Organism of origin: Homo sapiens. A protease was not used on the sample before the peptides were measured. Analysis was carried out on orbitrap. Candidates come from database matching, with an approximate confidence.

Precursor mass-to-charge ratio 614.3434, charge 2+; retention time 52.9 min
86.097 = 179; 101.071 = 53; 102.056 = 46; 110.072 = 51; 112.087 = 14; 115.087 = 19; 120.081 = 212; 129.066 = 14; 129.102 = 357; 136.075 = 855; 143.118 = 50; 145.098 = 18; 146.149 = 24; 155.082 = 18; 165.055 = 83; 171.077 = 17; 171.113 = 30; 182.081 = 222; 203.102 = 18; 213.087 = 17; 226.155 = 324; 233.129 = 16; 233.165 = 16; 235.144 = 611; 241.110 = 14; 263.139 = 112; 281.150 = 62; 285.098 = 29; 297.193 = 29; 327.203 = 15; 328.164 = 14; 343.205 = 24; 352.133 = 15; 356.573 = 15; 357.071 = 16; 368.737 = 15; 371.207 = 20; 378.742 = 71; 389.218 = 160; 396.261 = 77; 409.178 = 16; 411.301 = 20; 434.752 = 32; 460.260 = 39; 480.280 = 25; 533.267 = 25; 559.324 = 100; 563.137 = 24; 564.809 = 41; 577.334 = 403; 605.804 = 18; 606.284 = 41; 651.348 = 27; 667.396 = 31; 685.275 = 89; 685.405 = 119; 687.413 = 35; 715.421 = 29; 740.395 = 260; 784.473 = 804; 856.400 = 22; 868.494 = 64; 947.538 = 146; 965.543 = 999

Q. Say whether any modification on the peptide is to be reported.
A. Modifications to report: none.

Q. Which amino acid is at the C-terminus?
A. Tyrosine [Y].

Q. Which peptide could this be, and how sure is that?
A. VYPKYPKAVY - high

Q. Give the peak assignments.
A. 136.075 = imm(Y), 143.118 = int. AV-CO, 171.113 = int. AV, 182.081 = y1+, 226.155 = int. PK, 235.144 = a2+, 263.139 = b2+, 281.150 = y2+, 297.193 = int. PKA, 389.218 = int. YPK, 396.261 = int. PKAV, 434.752 = y7++, 460.260 = int. YPKA, 480.280 = y4+, 564.809 = y9++, 577.334 = y5+, 651.348 = b5+, 685.405 = int. PKYPKA, 740.395 = y6+, 868.494 = y7+, 947.538 = b8+, 965.543 = y8+

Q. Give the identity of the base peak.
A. Peak at m/z 965.543, assigned y8+: the last 8 residues (PKYPKAVY), charge 1+.

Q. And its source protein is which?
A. Refilin-B (RFLNB, Q8N5W9), residues 169 to 178.